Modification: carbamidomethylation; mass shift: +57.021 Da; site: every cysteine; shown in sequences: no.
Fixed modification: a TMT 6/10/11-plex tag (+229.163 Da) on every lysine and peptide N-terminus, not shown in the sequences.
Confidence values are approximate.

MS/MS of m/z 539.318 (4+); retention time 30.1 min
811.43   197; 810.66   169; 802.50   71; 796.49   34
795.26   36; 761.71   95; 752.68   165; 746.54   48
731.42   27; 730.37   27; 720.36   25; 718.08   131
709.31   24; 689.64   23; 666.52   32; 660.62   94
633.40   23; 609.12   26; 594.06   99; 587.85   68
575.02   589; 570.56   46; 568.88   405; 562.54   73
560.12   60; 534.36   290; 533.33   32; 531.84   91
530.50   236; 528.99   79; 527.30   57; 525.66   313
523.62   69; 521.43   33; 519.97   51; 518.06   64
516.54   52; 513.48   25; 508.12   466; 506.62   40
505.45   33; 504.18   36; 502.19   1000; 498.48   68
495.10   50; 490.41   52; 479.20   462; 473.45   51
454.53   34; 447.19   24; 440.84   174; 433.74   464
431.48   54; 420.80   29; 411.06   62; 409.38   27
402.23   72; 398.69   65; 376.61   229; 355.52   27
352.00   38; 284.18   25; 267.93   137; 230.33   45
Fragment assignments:
- y1 +K, 376.61
- y2 +G, 433.74
- y3 +T, 534.36
- y3(2+), 267.93
- b8(2+), 660.62
- b8(3+), 440.84
- b9(2+) +D, 718.08
- b9(3+), 479.20
- b10(2+) +S, 761.71
- b11(2+) +V, 811.43
- b12(3+) +T, 575.02
- b13(3+) +G, 594.06
- b10-H2O(2+), 752.68
Likeliest peptide: HQVDKGPVDSVTGK, near certain
Mods: only the fixed ones
Theoretical neutral mass: 2153.2413 Da
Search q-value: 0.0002
Protein: Plexin-B1 (PLXNB1, O43157)
Location: 1716-1729
Measured neutral mass: 2153.243 Da
Order taken from the database: H1-V8

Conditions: Sample organism: Homo sapiens. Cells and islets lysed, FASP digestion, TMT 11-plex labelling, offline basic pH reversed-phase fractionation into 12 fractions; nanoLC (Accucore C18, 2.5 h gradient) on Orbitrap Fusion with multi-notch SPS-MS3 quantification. For digestion, trypsin was used. The mass spectrometer used was Orbitrap Fusion, with CID as the fragmentation method. MS2 resolution: low (0.5 m/z tolerance).